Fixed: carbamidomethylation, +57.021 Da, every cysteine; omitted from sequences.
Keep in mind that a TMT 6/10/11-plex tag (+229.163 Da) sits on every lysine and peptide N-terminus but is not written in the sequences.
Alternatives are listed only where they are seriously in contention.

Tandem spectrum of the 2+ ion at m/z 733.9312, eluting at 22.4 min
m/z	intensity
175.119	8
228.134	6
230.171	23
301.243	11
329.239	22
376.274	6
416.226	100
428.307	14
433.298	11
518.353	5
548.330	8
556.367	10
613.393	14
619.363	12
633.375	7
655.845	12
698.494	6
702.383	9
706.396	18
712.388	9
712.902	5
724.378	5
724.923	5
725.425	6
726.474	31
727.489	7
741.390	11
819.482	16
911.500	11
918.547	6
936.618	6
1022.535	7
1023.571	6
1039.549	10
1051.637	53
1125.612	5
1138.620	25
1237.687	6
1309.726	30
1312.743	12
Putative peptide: VVQGLPIDGPSR
Reliability: firm, 99%
Competing matches: nothing close
Chemical formula: C62[13C]4H112N17[15N]O19
Monoisotopic mass: 1465.8456 Da
Bonds covered: 8 of 11
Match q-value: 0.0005
Fragment matches: [(175.119, "y1"), (228.134, "VQ internal"), (230.171, "tag ion"), (301.243, "a1"), (329.239, "b1"), (416.226, "y4"), (428.307, "b2"), (556.367, "b3"), (613.393, "b4"), (724.923, "precursor-H2O++"), (725.425, "precursor-NH3++"), (726.474, "b5"), (741.390, "y7"), (911.500, "y9"), (936.618, "b7"), (1022.535, "y10-NH3"), (1039.549, "y10"), (1051.637, "b8"), (1138.620, "y11")]

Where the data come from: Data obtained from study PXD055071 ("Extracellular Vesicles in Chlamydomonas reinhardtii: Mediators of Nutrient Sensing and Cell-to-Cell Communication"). The sample was prepared from Chlamydomonas reinhardtii. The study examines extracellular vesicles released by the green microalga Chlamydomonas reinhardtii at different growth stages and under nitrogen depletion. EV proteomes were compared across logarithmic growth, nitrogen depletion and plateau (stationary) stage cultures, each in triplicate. Digestion was done with trypsin. Fragmentation was carried out by HCD, with Orbitrap Fusion as the instrument.